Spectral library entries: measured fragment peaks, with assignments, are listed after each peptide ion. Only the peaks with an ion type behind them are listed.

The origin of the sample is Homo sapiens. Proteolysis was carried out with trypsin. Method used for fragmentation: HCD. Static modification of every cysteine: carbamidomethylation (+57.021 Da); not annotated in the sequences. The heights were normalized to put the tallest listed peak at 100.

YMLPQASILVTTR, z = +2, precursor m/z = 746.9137
136.0757 10 immonium Y
175.1192 4 y1
198.1236 4 int. PQ-28
226.1186 26 int. PQ
267.1161 54 a2
276.1653 3 y2
295.1112 87 b2
297.1559 12 int. PQA
377.2144 17 y3
384.1866 3 int. PQAS
408.1936 12 b3
476.2834 13 y4
485.7867 3 y9-18^2
497.2707 3 int. PQASI
534.8066 5 y10-17^2
543.3195 53 y10^2
589.3669 21 y5
599.8618 14 y11^2
633.3032 4 b5
702.4515 9 y6
704.3425 3 b6
789.4825 24 y7
860.5203 35 y8
971.5539 3 y9-17
988.5833 9 y9
1085.6313 100 y10
1198.7152 11 y11
Conf.: 99%